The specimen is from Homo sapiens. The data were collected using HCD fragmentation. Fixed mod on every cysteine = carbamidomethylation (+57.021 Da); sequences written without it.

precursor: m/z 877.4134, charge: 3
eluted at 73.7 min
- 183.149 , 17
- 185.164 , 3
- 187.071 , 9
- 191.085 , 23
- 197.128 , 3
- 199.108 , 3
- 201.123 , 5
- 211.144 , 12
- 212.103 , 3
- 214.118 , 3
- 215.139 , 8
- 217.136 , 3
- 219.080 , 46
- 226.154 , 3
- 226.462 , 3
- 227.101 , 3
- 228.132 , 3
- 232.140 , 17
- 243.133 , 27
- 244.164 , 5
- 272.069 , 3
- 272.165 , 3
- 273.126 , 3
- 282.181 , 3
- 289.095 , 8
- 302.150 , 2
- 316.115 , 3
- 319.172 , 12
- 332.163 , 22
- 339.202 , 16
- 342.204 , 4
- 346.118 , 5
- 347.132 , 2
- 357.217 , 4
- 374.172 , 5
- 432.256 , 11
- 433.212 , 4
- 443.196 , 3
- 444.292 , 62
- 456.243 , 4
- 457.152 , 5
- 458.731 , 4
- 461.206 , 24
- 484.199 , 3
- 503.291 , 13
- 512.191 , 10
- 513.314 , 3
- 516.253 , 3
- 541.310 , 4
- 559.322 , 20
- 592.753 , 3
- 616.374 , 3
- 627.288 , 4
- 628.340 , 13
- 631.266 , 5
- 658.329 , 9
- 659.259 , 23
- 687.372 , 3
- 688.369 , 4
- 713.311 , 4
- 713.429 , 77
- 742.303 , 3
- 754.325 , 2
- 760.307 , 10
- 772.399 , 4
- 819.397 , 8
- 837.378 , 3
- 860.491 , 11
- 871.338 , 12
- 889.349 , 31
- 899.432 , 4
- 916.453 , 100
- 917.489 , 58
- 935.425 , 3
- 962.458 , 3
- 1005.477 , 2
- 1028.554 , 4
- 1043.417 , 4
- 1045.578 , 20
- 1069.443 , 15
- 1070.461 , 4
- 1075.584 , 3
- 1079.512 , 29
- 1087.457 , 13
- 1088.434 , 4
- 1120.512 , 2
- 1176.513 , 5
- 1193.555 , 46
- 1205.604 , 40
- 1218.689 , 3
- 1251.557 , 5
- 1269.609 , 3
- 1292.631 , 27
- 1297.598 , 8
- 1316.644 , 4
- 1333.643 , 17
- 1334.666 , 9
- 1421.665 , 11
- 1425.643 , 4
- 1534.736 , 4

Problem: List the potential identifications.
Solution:
#1 MDQHFTEPTPIQCQGFPLALSGR [90%]

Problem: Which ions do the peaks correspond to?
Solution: 232.140: y2 | 319.172: y3 | 432.256: y4 | 503.291: y5 | 616.374: y6 | 713.429: y7 | 357.217: y7++ | 860.491: y8 | 1045.578: y10 | 1205.604: y11 | 772.399: y14++ | 512.191: b4 | 659.259: b5 | 760.307: b6 | 889.349: b7 | 1087.457: b9 | 592.753: b10++ | 1297.598: b11 | 1425.643: b12 | 1028.554: y10-NH3 | 1316.644: y12-NH3 | 658.329: y12-H2O++ | 742.303: b6-H2O | 871.338: b7-H2O | 1069.443: b9-H2O | 219.080: a2 | 484.199: a4 | 631.266: a5 | 282.181: int. PLA | 302.150: int. GFP | 339.202: int. PIQ | 346.118: int. CQG | 627.288: int. PIQCQ

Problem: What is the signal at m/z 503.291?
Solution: m/z: 503.291 | Ion: y5 | Description: the last 5 residues (ALSGR), charge 1+

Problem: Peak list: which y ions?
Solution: y2, y3, y4, y5, y6, y7, y8, y10, y11 and y14.

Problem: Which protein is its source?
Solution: Probable ATP-dependent RNA helicase DDX17 (DDX17, Q92841), residues 187 to 209.

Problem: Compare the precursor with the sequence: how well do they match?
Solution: A theoretical m/z of 877.4212 puts the error at -8.9 ppm.